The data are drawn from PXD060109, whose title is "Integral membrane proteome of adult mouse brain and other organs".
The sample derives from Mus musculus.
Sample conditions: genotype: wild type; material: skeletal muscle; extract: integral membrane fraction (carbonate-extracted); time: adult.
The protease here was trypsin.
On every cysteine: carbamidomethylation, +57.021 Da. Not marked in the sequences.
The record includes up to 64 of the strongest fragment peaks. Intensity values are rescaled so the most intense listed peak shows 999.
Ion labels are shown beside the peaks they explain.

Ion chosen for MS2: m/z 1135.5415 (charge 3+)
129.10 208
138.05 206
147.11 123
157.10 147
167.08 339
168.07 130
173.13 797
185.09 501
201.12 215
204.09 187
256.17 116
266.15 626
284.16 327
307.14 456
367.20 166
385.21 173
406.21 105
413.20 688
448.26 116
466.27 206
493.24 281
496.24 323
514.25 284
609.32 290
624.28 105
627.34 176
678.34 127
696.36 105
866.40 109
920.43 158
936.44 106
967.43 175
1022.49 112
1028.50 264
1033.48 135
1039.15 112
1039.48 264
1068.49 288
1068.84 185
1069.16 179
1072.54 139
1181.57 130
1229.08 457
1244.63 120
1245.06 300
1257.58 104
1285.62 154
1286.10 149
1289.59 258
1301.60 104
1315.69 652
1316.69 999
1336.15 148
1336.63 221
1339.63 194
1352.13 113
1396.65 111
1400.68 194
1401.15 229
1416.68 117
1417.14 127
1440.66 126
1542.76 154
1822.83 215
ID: unassigned